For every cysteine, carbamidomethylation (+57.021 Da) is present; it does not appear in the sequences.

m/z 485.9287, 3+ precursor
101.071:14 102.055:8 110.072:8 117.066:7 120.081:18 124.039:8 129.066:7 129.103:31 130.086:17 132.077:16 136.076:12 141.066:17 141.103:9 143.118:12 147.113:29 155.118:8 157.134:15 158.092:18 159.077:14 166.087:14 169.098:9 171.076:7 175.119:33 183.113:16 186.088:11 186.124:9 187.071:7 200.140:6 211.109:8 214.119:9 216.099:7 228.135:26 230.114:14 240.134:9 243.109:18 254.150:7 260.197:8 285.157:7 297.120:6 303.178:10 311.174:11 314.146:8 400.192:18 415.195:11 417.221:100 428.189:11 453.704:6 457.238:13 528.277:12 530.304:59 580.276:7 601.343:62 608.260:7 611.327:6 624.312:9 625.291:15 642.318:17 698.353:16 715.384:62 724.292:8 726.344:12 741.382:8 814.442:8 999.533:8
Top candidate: INTQANVNAINQR (confident, 99%)
Explained intensity: 63%
Backbone bonds with an ion: 10 of 12
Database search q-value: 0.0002
Source protein: Bacterial pre-peptidase domain protein (ANACAC_00641, B0MAR5)
Protein positions: 84-96
Species: Anaerostipes caccae
Measured neutral mass: 1454.764 Da
Peak identities: 101.07 [imm(Q)], 158.09 [y1-NH3], 175.12 [y1], 186.09 [int AN], 186.12 [int NV-CO], 200.14 [a2], 211.11 [b2-NH3], 214.12 [int NV], 216.10 [int NT], 228.14 [b2], 230.11 [int TQ], 243.11 [int NQ], 285.16 [int ANV], 303.18 [y2], 311.17 [b3-H2O], 314.15 [int QAN], 400.19 [y3-NH3], 415.20 [int NTQA], 417.22 [y3], 457.24 [b4], 528.28 [b5], 530.30 [y4], 601.34 [y5], 624.31 [b6-H2O], 625.29 [b6-NH3], 642.32 [b6], 698.35 [y6-NH3], 715.38 [y6], 741.38 [b7], 814.44 [y7], 999.53 [y9]

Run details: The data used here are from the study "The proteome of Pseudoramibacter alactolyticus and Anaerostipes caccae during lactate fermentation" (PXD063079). Species listed for the study: Anaerostipes caccae and Pseudoramibacter alactolyticus. Sample details: material: cells; time: mid-exponential phase. The protease here was trypsin. Instrument and fragmentation method: Q Exactive, HCD.